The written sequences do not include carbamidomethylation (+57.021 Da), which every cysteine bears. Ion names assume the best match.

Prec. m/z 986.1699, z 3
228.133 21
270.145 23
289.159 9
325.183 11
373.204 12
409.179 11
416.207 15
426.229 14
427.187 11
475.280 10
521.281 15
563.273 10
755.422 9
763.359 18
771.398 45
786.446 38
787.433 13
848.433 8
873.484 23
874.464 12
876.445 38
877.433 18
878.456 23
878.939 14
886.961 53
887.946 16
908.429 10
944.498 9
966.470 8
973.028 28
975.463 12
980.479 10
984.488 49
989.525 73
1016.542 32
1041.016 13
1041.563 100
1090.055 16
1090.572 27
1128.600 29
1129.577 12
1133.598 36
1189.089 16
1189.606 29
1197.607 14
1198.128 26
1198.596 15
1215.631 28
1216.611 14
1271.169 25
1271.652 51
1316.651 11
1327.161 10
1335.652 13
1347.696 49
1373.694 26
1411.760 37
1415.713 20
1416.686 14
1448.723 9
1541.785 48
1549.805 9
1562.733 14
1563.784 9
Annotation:
289.16,y2 +NR
786.45,y7
873.48,y8 +S
944.50,y9 +A
1041.56,y10 +P
521.28,y10++
1128.60,y11 +S
1215.63,y12 +S
1373.69,y14 +GT
1541.79,y16 +PA
771.40,y16++
878.94,y19++ +GGT
984.49,y21++ +PN
1041.02,y22++ +L
763.36,b7
876.45,b8 +I
989.53,b9 +L
1415.71,b14
1197.61,y12-H2O
1198.60,y12-NH3
980.48,prec-NH3+++
228.13,int. LN
270.15,int. TPA
325.18,int. LPN
Best match: SFGDKDLILPNGGTPAGTSSPASPSSLLNR [90%]
Precursor mass error: -2.0 ppm; Explained intensity: 48%; Bond coverage: 13 of 29; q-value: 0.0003; Observed mass: 2955.488 Da; Stretches of unproven order: S1-L7, P10-N11, G12-T14, P15-A16, G17-T18, P24-L28, N29-R30

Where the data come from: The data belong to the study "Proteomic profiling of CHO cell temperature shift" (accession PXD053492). Sample: Cricetulus griseus. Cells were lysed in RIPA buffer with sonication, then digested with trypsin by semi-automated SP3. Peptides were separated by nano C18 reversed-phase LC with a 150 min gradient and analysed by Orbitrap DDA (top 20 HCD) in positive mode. Proteins were subjected to digestion with trypsin. Measured on Orbitrap Eclipse (HCD).